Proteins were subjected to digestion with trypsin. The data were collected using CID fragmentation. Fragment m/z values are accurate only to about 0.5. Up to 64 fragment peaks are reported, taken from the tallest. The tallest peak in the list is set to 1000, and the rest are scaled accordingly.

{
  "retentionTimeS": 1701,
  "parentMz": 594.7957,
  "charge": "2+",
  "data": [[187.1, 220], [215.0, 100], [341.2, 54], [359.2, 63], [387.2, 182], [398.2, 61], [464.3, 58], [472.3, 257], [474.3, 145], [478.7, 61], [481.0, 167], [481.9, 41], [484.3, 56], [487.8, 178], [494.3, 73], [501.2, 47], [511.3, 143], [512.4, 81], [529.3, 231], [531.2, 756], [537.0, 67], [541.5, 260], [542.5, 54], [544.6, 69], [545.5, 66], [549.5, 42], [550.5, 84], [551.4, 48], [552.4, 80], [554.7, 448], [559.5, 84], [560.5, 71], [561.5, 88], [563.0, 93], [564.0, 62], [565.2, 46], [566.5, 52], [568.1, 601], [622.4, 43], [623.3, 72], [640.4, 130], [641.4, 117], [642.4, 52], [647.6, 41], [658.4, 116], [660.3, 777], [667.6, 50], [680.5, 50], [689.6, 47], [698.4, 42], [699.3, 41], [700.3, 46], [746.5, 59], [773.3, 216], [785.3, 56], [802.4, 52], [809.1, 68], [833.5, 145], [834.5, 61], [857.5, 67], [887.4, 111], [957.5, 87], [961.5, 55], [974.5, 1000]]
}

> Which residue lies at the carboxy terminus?
R (arginine).

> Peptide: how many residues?
11 residues long.

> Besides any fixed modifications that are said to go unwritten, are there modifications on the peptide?
Negative.

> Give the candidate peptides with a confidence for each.
1. WREGEGGKGGR, probability 95%

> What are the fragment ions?
660.3 -> y7; 531.2 -> y6; 472.3 -> b3; 529.3 -> b4; 474.3 -> y5; 511.3 -> b4-H2O; 658.4 -> b5; 215.0 -> y2-NH3; 957.5 -> b9; 359.2 -> y8^2+; 501.2 -> a4; 700.3 -> y8-NH3; 698.4 -> b6-NH3